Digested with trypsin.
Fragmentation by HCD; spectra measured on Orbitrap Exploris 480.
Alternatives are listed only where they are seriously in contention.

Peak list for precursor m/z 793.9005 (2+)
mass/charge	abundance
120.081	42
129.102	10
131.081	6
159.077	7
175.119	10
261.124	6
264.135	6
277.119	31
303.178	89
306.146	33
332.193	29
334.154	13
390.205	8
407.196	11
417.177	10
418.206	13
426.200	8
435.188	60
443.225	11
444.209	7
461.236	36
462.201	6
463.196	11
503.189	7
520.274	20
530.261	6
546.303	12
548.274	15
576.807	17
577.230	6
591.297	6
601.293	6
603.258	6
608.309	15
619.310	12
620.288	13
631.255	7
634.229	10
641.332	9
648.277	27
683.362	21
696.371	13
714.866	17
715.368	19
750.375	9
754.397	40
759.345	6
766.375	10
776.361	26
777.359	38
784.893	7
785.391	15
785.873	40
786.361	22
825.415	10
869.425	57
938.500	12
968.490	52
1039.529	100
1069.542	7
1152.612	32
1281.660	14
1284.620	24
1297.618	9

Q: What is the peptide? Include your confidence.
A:
1) SAFEIAVDAHKDQR (prob. 99%)

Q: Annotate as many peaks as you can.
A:
ion	m/z
y(1)+	175.119
y(2)+	303.178
y(3)+	418.206
y(4)+	546.303
y(5)+	683.362
y(6)+	754.397
y(7)+	869.425
y(8)+	968.490
y(9)+	1039.529
y(9)++	520.274
y(10)+	1152.612
y(10)++	576.807
y(11)+	1281.660
y(11)++	641.332
y(12)++	714.866
b(2)+	159.077
b(3)+	306.146
b(4)+	435.188
b(5)+	548.274
b(6)+	619.310
b(12)+	1284.620
b(4)-H2O+	417.177
b(5)-H2O+	530.261
b(6)-H2O+	601.293
a(2)+	131.081
a(4)+	407.196
precursor-H2O++	784.893
precursor-NH3++	785.391
int(FE)	277.119
int(FEI)	390.205
imm F	120.081
y(12)++ isotope	715.368

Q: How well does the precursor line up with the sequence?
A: The theoretical value, m/z 793.8997, yields a relative error of +1.0 ppm.

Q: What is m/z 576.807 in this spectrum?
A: That peak, m/z 576.807, is y(10)++: the last 10 residues (IAVDAHKDQR), charge 2+.

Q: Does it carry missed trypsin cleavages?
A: missed=1; after K11.